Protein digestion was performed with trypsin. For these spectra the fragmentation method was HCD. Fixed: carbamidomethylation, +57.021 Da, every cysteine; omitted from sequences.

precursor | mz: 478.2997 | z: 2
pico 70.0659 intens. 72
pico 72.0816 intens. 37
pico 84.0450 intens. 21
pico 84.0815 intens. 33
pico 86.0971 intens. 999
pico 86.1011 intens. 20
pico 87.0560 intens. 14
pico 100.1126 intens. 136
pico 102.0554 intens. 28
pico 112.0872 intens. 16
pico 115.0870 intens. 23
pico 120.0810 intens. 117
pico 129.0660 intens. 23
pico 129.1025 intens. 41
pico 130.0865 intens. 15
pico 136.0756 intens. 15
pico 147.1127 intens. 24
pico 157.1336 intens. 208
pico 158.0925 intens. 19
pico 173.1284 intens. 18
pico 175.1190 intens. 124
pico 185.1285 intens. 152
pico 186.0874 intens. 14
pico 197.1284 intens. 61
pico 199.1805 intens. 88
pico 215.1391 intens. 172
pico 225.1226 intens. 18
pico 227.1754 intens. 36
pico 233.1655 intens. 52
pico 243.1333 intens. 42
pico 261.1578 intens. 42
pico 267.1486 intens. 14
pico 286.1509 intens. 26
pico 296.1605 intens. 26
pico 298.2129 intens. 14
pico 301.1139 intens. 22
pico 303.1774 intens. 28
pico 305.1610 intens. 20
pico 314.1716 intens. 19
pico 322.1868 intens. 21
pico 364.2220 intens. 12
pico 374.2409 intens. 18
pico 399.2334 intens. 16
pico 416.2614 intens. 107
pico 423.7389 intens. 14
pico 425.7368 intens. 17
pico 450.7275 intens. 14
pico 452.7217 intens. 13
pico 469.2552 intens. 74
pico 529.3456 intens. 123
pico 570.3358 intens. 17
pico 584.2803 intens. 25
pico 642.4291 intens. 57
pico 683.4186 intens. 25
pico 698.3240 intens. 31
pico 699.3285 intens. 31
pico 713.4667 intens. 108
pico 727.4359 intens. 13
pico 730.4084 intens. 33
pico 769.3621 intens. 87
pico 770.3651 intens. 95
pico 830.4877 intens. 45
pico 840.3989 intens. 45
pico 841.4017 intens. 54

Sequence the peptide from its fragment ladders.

Precursor m/z 478.2997, charge 2+, neutral mass 954.585 Da.

y fragments, read from the C-terminus, starting with one water and one proton (19.018):
y1 175.1190: +156.1012 = R
y2 303.1774: +128.0584 = Q
y3 416.2614: +113.0840 = L/I
y4 529.3456: +113.0842 = L/I
y5 642.4291: +113.0835 = L/I
y6 713.4667: +71.0376 = A
From the last y ion to the whole peptide (MH+): 242.13 = possibly E + L/I, or K + N (order not shown)

b ions in order from the N-terminus, measured from a proton (1.007):
b2 243.1333: +242.1260 = possibly E + L/I, or K + N (order not shown)
b3 314.1716: +71.0383 = A

The steps fix [242.1260 Da]ALLLQR, where a mass stands for residues that they leave open. Read L as L or I.

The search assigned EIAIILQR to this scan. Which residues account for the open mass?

EI weighs 242.127, for the gap of 242.1260.
The whole peptide comes to 954.586 Da, against 954.585 measured.

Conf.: confident
Assignments:
* 86.10 = imm L/I
* 215.14 = a2
* 175.12 = y1
* 529.35 = y4
* 713.47 = y6
* 416.26 = y3
* 199.18 = II-CO internal
* 642.43 = y5
* 243.13 = b2
* 227.18 = II internal
* 303.18 = y2
* 102.06 = a1
* 296.16 = b3-H2O
* 286.15 = y2-NH3
* 84.05 = imm E-H2O
* 314.17 = b3
* 158.09 = y1-NH3
* 225.12 = b2-H2O
* 399.23 = y3-NH3
* 112.09 = imm R-NH3
* 298.21 = IAI internal
Probable co-eluting peptide: LAANDFFR, charge 2, m/z 477.25; its peaks: b2 185.13, y2 322.19, y3 469.26, y4 584.28, y5 698.32, y6 769.36, y7 840.40